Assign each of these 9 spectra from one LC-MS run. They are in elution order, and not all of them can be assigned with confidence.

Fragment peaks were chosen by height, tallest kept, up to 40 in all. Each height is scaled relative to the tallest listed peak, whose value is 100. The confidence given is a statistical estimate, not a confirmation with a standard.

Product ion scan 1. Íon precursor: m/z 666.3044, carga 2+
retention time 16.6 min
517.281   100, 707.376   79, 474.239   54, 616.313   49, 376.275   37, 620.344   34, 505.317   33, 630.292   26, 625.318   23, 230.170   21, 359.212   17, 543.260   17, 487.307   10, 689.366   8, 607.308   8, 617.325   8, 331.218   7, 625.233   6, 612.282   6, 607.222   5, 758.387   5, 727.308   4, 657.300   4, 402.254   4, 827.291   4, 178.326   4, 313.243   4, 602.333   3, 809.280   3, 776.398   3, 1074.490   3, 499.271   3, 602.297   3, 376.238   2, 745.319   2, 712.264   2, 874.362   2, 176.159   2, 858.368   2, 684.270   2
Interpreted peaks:
y1: 376.275
y2: 505.317
y3: 620.344
y4: 707.376
y5: 858.368
b1: 359.212
b2: 474.239
b3: 625.233
b4: 712.264
b5: 827.291
y2-H2O: 487.307
y3-H2O: 602.333
y4-H2O: 689.366
b3-H2O: 607.222
b5-H2O: 809.280
a1: 331.218
a4: 684.270
parent-H2O²⁺: 657.300
whole tag: 230.170
Match: [TMT6plex]-EDC[Trioxidation]SDEK[TMT6plex]
How sure: fairly confident
Elemental formula: C46[13C]8H88N10[15N]2O24S | Neutral mass: 1330.594 Da | Stretches of unproven order: none

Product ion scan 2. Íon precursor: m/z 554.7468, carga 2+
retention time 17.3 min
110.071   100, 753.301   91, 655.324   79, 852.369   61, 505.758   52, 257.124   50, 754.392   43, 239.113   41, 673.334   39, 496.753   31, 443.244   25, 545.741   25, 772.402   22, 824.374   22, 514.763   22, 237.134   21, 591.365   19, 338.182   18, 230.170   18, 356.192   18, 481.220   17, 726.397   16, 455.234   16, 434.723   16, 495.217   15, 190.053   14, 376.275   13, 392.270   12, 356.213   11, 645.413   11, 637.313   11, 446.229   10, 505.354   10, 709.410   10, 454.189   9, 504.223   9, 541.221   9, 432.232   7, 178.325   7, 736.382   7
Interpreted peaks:
y2: 257.124
y3: 356.192
b2: 454.189
b3: 541.221
b5: 753.301
b6: 852.369
b7²⁺: 495.217
y2-H2O: 239.113
y3-H2O: 338.182
b2-H3PO4: 356.213
b3-H3PO4: 443.244
b5-H3PO4: 655.324
b6-H3PO4: 754.392
b7-H3PO4²⁺: 446.229
a6: 824.374
parent-H3PO4²⁺: 505.758
parent-H2O²⁺: 545.741
int. VH: 237.134
immonium H: 110.071
whole tag: 230.170
Match: [TMT6plex]-GS[Phospho]SPDVHT
How sure: fairly confident
Lower-ranked matches: [TMT6plex]-GSS[Phospho]PDVHT [doubtful]
Elemental formula: C40[13C]4H71N11[15N]O19P | Neutral mass: 1107.479 Da | Stretches of unproven order: G1-S2, P4-D5

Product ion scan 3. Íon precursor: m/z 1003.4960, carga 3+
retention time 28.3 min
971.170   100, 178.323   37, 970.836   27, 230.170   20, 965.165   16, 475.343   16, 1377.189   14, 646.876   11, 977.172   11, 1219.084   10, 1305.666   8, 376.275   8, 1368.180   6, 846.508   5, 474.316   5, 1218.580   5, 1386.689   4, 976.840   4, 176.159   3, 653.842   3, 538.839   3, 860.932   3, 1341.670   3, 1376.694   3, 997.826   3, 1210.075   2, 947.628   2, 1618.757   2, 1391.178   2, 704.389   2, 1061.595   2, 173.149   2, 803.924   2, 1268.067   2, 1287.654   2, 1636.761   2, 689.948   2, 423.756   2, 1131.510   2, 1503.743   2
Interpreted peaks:
y1: 376.275
y2: 475.343
y4: 947.628
y4²⁺: 474.316
y5²⁺: 538.839
y7²⁺: 646.876
y8²⁺: 704.389
b4: 846.508
b4²⁺: 423.756
y11-H2O²⁺: 860.932
b8-H3PO4: 1287.654
b10-H3PO4: 1503.743
b11-H3PO4: 1618.757
b16-H3PO4²⁺: 1218.580
parent-H3PO4³⁺: 970.836
parent-NH3³⁺: 997.826
whole tag: 230.170
b16-H3PO4²⁺ 13C: 1219.084
Match: [TMT6plex]-SGK[TMT6plex]N[Deamidated]S[Phospho]QEDSEDSEEK[TMT6plex]DVK[TMT6plex]
How sure: fairly confident
Elemental formula: C110[13C]16H207N26[15N]4O51P | Neutral mass: 3007.466 Da | Stretches of unproven order: S1-N4, S5-E10, S12-E13, K15-D16

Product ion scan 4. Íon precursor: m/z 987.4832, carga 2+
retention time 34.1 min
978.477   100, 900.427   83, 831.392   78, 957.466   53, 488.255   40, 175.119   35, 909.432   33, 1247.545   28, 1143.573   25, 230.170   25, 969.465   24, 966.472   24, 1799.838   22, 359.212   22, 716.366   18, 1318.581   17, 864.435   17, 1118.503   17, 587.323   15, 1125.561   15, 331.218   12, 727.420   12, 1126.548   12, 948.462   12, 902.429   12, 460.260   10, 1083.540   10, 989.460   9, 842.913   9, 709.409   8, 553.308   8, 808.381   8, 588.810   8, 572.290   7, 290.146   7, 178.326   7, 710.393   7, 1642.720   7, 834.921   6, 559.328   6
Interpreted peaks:
y1: 175.119
y2: 290.146
y4: 559.328
y6: 727.420
y10: 1143.573
y10²⁺: 572.290
y14²⁺: 808.381
b1: 359.212
b2: 488.255
b3: 587.323
b4: 716.366
b5: 831.392
b6: 902.429
b7: 989.460
b8: 1118.503
b9: 1247.545
b10: 1318.581
b13²⁺: 842.913
b14: 1799.838
b14²⁺: 900.427
y6-H2O: 709.409
y6-NH3: 710.393
y10-H2O: 1125.561
y10-NH3: 1126.548
a1: 331.218
a2: 460.260
parent-H2O²⁺: 978.477
whole tag: 230.170
Match: [TMT6plex]-EEVEDASEEAPLRDR
How sure: confident
Elemental formula: C78[13C]4H133N22[15N]O33 | Neutral mass: 1972.952 Da | Stretches of unproven order: L12-R13

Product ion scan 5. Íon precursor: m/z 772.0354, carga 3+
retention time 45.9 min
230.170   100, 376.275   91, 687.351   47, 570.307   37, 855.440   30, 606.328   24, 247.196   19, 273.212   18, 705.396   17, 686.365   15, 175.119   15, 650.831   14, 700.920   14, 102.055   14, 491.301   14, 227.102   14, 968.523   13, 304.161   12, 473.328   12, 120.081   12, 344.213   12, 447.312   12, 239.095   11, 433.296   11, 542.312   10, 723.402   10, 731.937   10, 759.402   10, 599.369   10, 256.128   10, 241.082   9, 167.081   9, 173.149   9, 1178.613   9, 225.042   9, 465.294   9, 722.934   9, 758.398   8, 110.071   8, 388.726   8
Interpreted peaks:
y1: 376.275
y2: 491.301
y3: 606.328
y4: 705.396
b2: 344.213
b5: 687.351
b7: 855.440
b8: 968.523
immonium E: 102.055
whole tag: 230.170
Match: [TMT6plex]-GGIDN[Deamidated]PAIT[Phospho]SDQEVDDK[TMT6plex] picked at isotope +1
How sure: fairly confident
Elemental formula: C88[13C]8H156N21[15N]2O40P | Neutral mass: 2313.084 Da (M+1 peak) | Stretches of unproven order: G1-G2, I3-N5, P6-A7, T9-E13

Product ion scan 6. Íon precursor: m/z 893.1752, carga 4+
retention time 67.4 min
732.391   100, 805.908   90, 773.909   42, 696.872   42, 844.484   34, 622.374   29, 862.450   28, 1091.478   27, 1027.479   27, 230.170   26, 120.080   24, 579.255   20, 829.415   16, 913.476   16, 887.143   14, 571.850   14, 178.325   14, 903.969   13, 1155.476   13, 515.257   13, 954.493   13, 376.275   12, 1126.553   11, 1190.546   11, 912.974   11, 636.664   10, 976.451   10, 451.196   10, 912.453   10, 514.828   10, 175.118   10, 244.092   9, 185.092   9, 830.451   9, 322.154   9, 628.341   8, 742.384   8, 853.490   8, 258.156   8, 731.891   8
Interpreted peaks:
y1: 175.118
y9: 1155.476
b5²⁺: 514.828
b6²⁺: 571.850
b7²⁺: 622.374
b8²⁺: 696.872
b9²⁺: 732.391
b10²⁺: 805.908
b11²⁺: 862.450
b12²⁺: 912.974
b12-H2O²⁺: 903.969
b13-H2O²⁺: 954.493
int. NE: 244.092
immonium F: 120.080
whole tag: 230.170
b12²⁺ 13C: 913.476
Match: [TMT6plex]-LK[TMT6plex]EAQNTC[Methylthio]AM[Oxidation]LTTFNEVDMSNIQEM[Dioxidation]R
How sure: doubtful
Lower-ranked matches: [TMT6plex]-LK[TMT6plex]EAQNTC[Methylthio]AM[Oxidation]LTTFNEVDM[Dioxidation]SNIQEMR [doubtful]; [TMT6plex]-LK[TMT6plex]EAQNTC[Methylthio]AMLTTFNEVDM[Dioxidation]SNIQEM[Oxidation]R [doubtful]
Neutral mass: 3568.672 Da

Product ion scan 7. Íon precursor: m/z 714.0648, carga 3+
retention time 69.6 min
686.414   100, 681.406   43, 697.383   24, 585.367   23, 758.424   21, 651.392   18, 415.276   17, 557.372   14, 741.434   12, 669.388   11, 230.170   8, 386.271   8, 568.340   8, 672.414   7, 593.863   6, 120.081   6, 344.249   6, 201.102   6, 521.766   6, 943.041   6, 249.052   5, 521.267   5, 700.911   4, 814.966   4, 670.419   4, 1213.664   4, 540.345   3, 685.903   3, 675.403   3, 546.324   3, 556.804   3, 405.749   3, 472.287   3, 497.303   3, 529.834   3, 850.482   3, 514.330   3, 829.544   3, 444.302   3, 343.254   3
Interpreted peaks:
y4: 472.287
y5: 829.544
y5²⁺: 415.276
y7²⁺: 546.324
y9²⁺: 651.392
b1: 343.254
y8-H2O²⁺: 593.863
y10-H2O²⁺: 685.903
y13-H3PO4²⁺: 850.482
b5-H3PO4: 741.434
b9-H3PO4: 1213.664
parent-H3PO4³⁺: 681.406
immonium F: 120.081
whole tag: 230.170
Match: [TMT6plex]-LT[Phospho]LN[Deamidated]SPIFDK[TMT6plex]PLSR
How sure: doubtful
Lower-ranked matches: [TMT6plex]-LTLNS[Phospho]PIFDK[TMT6plex]PLSR picked at isotope +1 [doubtful]
Neutral mass: 2139.173 Da

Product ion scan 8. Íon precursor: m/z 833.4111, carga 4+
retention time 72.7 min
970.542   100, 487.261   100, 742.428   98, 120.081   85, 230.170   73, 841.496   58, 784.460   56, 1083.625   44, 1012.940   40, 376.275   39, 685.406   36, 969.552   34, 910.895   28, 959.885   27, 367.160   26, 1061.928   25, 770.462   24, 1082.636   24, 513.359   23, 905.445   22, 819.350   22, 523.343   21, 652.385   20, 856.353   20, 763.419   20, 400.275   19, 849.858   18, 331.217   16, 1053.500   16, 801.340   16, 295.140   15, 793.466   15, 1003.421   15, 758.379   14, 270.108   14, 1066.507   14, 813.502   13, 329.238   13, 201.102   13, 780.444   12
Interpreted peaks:
y5: 487.261
y8: 856.353
y9: 1003.421
b1: 329.238
b2: 400.275
b3: 513.359
b5: 685.406
b6: 742.428
b7: 841.496
b8: 969.552
b9: 1082.636
y8-H3PO4: 758.379
y9-H3PO4: 905.445
a7: 813.502
int. PGD: 270.108
int. PPGD: 367.160
immonium F: 120.081
whole tag: 230.170
Match: [TMT6plex]-VALGDGVQLPPGDYSTTPGGTLFSTT[Phospho]PGGTR picked at isotope +2
How sure: tentative
Lower-ranked matches: [TMT6plex]-VALGDGVQLPPGDYSTTPGGTLFS[Phospho]TTPGGTR picked at isotope +2 [doubtful]; [TMT6plex]-VALGDGVQLPPGDYSTTPGGTLFST[Phospho]TPGGTR picked at isotope +2 [doubtful]; [TMT6plex]-VALGDGVQ[Deamidated]LPPGDYSTTPGGTLFS[Phospho]TTPGGTR picked at isotope +1 [doubtful]
Neutral mass: 3329.615 Da (M+2 peak)

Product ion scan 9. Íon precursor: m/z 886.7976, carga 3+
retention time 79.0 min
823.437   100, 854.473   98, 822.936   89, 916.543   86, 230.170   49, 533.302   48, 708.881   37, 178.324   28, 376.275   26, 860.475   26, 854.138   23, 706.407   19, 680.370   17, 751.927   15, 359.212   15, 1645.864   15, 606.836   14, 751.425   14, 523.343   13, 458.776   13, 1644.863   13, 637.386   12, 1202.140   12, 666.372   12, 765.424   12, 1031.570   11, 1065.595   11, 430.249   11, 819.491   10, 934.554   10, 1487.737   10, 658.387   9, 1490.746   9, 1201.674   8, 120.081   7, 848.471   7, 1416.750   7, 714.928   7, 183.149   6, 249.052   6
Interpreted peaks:
y1: 376.275
y2: 523.343
y3: 637.386
b1: 359.212
b2: 430.249
b5: 1065.595
b5²⁺: 533.302
b6²⁺: 606.836
b7²⁺: 680.370
b8: 1416.750
b8²⁺: 708.881
b9²⁺: 765.424
b10: 1644.863
b10²⁺: 822.936
y4-H3PO4: 706.407
y5-H3PO4: 819.491
y6-H3PO4: 916.543
y6-H3PO4²⁺: 458.776
y7-H3PO4: 1031.570
y9-H3PO4: 1201.674
parent-H3PO4³⁺: 854.138
immonium F: 120.081
whole tag: 230.170
b10²⁺ 13C: 823.437
b10 13C: 1645.864
Match: [TMT6plex]-EAYK[TMT6plex]DFFGIN[Deamidated]PIS[Phospho]NFK[TMT6plex]
How sure: fairly confident
Elemental formula: C114[13C]12H188N22[15N]3O35P | Neutral mass: 2657.371 Da | Stretches of unproven order: Y3-D5, P11-S13

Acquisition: The sample was prepared from Mus musculus. The study asks how the natural compound Corylin delays aging in mice, using proteome, phosphoproteome and lysine acetylome profiling of quadriceps, kidney and liver from male and female mice. Young, aged, and aged Corylin-treated mice are compared, with samples multiplexed by TMT 10-plex labeling alongside a pooled reference channel. These runs are the phosphoproteome part. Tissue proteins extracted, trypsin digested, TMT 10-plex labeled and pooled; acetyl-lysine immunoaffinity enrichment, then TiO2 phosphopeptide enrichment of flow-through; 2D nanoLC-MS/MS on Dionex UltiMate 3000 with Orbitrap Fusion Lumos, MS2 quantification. Conditions of this sample: strain: C57BL/6J; material: quadriceps muscle; extract: TiO2 phosphopeptide enrichment (acetyl-lysine flow-through); sex: female; mixed groups: young, aged, aged + Corylin, pooled reference. Digestion was done with trypsin. Spectra from Orbitrap Fusion Lumos.